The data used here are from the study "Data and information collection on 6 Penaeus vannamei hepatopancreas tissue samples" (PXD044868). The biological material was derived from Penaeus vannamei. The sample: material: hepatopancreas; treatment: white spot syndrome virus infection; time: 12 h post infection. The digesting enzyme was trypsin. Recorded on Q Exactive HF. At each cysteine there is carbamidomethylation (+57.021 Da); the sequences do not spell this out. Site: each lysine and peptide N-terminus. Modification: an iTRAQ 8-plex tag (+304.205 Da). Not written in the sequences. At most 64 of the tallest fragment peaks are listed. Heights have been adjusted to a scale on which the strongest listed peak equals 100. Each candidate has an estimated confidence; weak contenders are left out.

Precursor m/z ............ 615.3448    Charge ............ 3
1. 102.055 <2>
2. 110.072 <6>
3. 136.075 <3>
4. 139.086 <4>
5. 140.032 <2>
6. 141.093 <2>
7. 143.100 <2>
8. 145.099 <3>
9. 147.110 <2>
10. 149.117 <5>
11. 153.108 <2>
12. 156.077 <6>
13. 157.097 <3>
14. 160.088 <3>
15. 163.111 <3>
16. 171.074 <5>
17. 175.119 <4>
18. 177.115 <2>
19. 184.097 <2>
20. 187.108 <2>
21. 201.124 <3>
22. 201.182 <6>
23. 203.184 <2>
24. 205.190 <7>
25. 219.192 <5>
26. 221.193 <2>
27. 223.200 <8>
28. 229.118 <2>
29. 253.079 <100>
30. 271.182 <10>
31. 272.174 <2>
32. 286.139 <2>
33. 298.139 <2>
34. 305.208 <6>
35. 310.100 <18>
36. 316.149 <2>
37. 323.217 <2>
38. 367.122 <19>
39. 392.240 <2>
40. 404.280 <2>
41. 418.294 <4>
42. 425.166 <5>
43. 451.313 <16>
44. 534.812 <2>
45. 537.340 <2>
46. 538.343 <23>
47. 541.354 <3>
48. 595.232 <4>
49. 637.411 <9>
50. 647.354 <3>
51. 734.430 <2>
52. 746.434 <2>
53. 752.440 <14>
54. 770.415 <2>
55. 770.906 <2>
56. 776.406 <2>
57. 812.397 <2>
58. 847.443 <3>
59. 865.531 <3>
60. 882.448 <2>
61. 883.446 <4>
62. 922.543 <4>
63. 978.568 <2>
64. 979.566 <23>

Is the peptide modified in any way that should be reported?
No.

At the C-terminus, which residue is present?
R, that is, arginine.

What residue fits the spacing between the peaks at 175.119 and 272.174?
Between the peaks lies a gap of 97.055, matching proline (P), for which the residue mass is 97.053.

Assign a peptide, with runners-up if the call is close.
#1 IQDDAVELDLRPR (confidence 98%)

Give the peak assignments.
y1+	175.119
y2+	272.174
y4+	541.354
y4++	271.182
y9++	534.812
b1+	418.294
b4+	776.406
b5+	847.443
y6-NH3+	752.440
y8-H2O+	979.566
imm. E	102.055

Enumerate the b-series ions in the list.
b1, b4 and b5.